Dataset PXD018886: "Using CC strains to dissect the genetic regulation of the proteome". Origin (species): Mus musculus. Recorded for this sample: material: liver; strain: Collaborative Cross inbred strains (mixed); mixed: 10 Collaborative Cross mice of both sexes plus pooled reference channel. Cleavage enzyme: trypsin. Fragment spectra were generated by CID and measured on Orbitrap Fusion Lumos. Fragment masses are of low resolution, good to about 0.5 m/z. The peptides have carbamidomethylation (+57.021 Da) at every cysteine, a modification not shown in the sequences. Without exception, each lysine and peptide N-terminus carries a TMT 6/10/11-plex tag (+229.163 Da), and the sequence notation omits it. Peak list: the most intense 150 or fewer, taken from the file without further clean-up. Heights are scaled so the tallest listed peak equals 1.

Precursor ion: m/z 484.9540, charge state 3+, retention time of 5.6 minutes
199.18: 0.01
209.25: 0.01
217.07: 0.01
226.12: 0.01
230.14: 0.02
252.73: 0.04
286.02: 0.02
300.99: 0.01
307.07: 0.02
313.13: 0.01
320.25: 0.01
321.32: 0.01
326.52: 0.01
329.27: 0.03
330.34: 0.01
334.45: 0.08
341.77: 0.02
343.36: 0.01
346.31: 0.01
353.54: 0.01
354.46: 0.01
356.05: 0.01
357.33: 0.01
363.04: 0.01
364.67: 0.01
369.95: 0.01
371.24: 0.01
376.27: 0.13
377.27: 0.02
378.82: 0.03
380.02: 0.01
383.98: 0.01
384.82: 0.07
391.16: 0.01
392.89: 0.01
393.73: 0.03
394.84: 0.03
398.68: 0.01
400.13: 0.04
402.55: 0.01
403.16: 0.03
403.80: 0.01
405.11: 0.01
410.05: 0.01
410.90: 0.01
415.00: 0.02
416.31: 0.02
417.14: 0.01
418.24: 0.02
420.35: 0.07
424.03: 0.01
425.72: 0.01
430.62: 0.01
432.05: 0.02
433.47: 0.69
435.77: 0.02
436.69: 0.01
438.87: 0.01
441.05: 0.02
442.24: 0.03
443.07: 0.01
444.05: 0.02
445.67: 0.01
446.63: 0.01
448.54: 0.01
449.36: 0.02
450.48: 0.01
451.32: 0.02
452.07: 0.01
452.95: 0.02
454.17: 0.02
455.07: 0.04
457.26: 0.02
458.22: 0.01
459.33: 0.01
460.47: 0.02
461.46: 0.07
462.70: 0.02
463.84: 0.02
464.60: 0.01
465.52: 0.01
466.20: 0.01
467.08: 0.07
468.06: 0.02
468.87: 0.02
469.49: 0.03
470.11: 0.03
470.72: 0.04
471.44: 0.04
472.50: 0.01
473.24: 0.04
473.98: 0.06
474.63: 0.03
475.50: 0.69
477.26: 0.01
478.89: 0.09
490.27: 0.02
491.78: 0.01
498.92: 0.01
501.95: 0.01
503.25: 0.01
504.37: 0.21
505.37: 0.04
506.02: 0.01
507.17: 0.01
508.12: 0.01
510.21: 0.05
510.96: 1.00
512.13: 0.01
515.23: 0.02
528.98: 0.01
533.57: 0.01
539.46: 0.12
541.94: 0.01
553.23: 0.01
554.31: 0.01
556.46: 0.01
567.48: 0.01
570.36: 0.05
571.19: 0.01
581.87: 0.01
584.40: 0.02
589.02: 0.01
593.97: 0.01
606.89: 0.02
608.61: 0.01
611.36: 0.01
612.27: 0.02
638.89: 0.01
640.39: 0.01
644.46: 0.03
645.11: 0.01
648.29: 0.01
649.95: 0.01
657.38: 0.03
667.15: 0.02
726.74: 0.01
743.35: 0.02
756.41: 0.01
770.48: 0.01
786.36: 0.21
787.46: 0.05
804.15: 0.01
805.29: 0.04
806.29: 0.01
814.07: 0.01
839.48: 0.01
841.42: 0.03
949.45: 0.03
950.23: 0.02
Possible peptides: {"QIVSEYAGK": 0.99}
Modifications: only the fixed ones
Theoretical neutral mass: 1451.8390 Da
Precursor mass error: +0.8 ppm
Share of listed intensity explained: 62%
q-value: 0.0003
Protein: Coiled-coil domain-containing protein 93 (Ccdc93, Q7TQK5)
Position in protein: 288-296
Precursor neutral mass: 1451.840 Da
Stretches of unproven order: Q1-I2
Peaks accounted for: b4^2+ at 329.27, y4^2+ at 334.45, y1 at 376.27, y1 M+1 at 377.27, y2 at 433.47, y6^2+ at 442.24, b2 at 471.44, b2 M+1 at 472.50, b6^2+ at 475.50, p-H2O^3+ at 478.89, y3 at 504.37, y3 M+1 at 505.37, b7^2+ at 510.96, b8^2+ or y8-H2O^2+ at 539.46, b3 at 570.36, b3 M+1 at 571.19, b4 at 657.38, b5 at 786.36, b5 M+1 at 787.46, b6 at 949.45